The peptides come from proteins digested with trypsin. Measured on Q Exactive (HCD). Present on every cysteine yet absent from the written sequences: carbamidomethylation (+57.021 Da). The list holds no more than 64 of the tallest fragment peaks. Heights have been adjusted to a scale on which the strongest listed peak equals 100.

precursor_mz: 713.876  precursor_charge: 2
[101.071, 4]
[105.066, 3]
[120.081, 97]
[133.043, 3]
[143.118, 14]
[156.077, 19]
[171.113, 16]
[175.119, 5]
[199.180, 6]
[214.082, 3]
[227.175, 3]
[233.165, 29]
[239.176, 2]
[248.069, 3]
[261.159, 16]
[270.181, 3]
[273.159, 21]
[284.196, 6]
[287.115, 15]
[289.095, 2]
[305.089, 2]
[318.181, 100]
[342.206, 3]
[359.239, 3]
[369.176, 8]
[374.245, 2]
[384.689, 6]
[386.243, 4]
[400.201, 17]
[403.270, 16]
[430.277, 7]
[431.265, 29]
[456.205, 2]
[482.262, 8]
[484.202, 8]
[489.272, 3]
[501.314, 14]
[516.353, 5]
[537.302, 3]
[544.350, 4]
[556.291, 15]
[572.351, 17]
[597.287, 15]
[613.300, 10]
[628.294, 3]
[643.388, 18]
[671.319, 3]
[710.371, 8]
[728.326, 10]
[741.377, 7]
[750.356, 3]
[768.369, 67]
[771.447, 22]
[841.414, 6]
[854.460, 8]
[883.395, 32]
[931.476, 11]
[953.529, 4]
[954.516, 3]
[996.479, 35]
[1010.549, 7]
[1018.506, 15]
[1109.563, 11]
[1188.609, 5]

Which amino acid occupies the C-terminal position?
Histidine (H).

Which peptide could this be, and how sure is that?
GLFIIDPDGVIMH (99%)

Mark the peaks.
120.081: imm F; 143.118: a2; 156.077: y1; 171.113: b2; 199.180: int II-CO; 227.175: int II; 233.165: int LF-CO; 261.159: int LF; 270.181: int GVI; 287.115: y2; 318.181: b3; 369.176: int PDGV; 374.245: int LFI; 384.689: y7++; 400.201: y3; 403.270: a4; 431.265: b4; 482.262: int PDGVI; 489.272: int FIID; 516.353: a5; 544.350: b5; 556.291: y5; 613.300: int PDGVIM; 671.319: y6; 750.356: y7-H2O; 768.369: y7; 883.395: y8; 996.479: y9; 1109.563: y10

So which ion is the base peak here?
The ion observed at m/z 318.181 is b3. It represents the first 3 residues (GLF), charge 1+.

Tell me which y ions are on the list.
y1, y2, y3, y5, y6, y7, y8, y9 and y10.

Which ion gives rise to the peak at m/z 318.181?
The ion b3 accounts for m/z 318.181: the first 3 residues (GLF), charge 1+.